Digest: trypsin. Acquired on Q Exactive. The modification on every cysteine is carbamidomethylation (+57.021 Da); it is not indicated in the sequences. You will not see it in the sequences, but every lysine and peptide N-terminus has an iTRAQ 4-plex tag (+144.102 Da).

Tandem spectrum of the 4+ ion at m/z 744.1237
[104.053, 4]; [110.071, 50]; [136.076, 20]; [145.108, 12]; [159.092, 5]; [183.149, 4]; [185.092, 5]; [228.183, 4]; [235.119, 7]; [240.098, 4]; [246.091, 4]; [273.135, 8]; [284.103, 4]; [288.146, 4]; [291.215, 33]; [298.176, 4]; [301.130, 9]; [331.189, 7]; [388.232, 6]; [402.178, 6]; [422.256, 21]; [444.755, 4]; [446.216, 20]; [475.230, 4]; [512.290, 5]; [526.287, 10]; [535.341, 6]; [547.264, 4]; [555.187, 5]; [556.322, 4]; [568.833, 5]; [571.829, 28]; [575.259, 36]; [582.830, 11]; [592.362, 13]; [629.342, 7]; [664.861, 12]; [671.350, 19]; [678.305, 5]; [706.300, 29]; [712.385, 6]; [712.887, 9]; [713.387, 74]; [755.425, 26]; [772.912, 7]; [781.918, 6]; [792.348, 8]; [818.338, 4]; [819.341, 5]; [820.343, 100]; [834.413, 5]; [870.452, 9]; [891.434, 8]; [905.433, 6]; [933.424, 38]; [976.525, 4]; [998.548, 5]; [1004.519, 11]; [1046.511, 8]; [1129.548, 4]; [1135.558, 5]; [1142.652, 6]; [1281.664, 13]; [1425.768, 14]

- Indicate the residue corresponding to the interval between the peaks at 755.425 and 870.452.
  Measured gap 115.027 versus residue mass 115.027: a match to aspartate (D).

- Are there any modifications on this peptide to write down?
  Nope.

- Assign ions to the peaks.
  291.215 -> y1 | 422.256 -> y2 | 535.341 -> y3 | 592.362 -> y4 | 755.425 -> y5 | 870.452 -> y6 | 1142.652 -> y7 | 571.829 -> y7++ | 629.342 -> y8++ | 664.861 -> y9++ | 1425.768 -> y10 | 713.387 -> y10++ | 781.918 -> y11++ | 331.189 -> b1 | 446.216 -> b2 | 575.259 -> b3 | 706.300 -> b4 | 820.343 -> b5 | 933.424 -> b6 | 1046.511 -> b7 | 772.912 -> y11-H2O++ | 1129.548 -> b8-H2O | 547.264 -> a3 | 678.305 -> a4 | 792.348 -> a5 | 905.433 -> a6 | 235.119 -> internal-HP | 246.091 -> internal-MN | 273.135 -> internal-YH-CO | 301.130 -> internal-YH | 388.232 -> internal-DK | 402.178 -> internal-TYH | 556.322 -> internal-PADK | 671.350 -> internal-PADKD | 834.413 -> internal-PADKDY | 104.053 -> imm. M | 110.071 -> imm. H | 136.076 -> imm. Y | 159.092 -> imm. W | 145.108 -> whole tag

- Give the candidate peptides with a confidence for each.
  WDEMNILTTYHPADKDYGLMK (confidence 0.99)